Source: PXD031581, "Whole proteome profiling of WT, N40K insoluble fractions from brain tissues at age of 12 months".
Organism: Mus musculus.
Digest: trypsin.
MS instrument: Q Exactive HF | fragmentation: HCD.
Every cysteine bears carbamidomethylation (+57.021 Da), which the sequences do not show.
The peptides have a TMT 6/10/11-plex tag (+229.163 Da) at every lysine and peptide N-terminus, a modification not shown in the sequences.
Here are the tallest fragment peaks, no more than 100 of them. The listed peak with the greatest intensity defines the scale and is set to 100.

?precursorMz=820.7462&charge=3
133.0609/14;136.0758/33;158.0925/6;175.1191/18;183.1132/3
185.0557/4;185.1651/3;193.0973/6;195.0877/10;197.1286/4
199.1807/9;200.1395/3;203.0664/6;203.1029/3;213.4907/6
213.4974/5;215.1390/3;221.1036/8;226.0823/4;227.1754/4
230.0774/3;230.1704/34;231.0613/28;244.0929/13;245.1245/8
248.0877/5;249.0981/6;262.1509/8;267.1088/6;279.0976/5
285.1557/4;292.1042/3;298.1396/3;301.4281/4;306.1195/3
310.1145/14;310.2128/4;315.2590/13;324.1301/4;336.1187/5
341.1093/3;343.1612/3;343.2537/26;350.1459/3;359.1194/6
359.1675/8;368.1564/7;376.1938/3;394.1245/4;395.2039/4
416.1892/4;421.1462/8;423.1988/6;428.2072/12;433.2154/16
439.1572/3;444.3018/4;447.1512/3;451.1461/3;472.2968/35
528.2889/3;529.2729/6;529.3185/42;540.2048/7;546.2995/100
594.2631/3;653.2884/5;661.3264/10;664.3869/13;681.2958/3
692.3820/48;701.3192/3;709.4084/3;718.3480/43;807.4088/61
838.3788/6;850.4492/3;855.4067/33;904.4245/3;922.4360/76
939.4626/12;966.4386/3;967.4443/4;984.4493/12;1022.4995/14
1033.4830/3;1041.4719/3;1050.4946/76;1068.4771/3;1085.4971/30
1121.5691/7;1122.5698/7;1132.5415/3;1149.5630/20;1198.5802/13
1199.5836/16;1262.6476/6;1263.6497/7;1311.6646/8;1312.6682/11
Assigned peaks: [(175.1191, "y1 +R"), (262.1509, "y2 +S"), (376.1938, "y3 +N"), (433.2154, "y4 +G"), (546.2995, "y5 +L"), (661.3264, "y6 +D"), (718.3480, "y7 +G"), (855.4067, "y8 +H"), (428.2072, "y8^2+"), (984.4493, "y9 +E"), (1085.4971, "y10 +T"), (1198.5802, "y11 +I"), (1311.6646, "y12 +L"), (343.2537, "b1 +I"), (472.2968, "b2 +E"), (529.3185, "b3 +G"), (692.3820, "b4 +Y"), (807.4088, "b5 +D"), (922.4360, "b6 +D"), (1050.4946, "b7 +Q"), (1149.5630, "b8 +V"), (1262.6476, "b9 +L"), (158.0925, "y1-17"), (245.1245, "y2-17"), (359.1675, "y3-17"), (416.1892, "y4-17"), (528.2889, "y5-18"), (529.2729, "y5-17"), (701.3192, "y7-17"), (838.3788, "y8-17"), (966.4386, "y9-18"), (1068.4771, "y10-17"), (904.4245, "b6-18"), (1132.5415, "b8-17"), (315.2590, "a1"), (444.3018, "a2"), (664.3869, "a4"), (1022.4995, "a7"), (1121.5691, "a8"), (195.0877, "internal HG"), (197.1286, "internal IT-18"), (199.1807, "internal LI-28"), (203.0664, "internal DD-28"), (215.1390, "internal IT"), (227.1754, "internal LI"), (231.0613, "internal DD"), (244.0929, "internal DQ"), (249.0981, "internal EH-18"), (267.1088, "internal EH"), (279.0976, "internal YD"), (285.1557, "internal LGN"), (306.1195, "internal EHG-18"), (310.1145, "internal HGD"), (324.1301, "internal EHG"), (336.1187, "internal GYD"), (343.1612, "internal DQV"), (350.1459, "internal TEH-18"), (359.1194, "internal DDQ"), (368.1564, "internal TEH"), (394.1245, "internal YDD"), (423.1988, "internal HGDL"), (439.1572, "internal EHGD"), (451.1461, "internal GYDD"), (136.0758, "imm(Y)"), (230.1704, "whole tag"), (1122.5698, "a8 isotope"), (1199.5836, "y11 isotope"), (1263.6497, "b9 isotope"), (1312.6682, "y12 isotope")]
Call: IEGYDDQVLITEHGDLGNSR
Certainty: 99%
Modifications: only the fixed ones; Molecular formula: C102[13C]4H167N28[15N]O38; Theoretical neutral mass: 2459.2131 Da; Mass error: +1.5 ppm; Share of listed intensity explained: 88%; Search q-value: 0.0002; Protein: F-actin-capping protein subunit alpha-1 (Capza1, P47753); Location: 67-86; Protein's organism: Mus musculus; Precursor neutral mass: 2459.217 Da; Order not fixed by the main ion series: none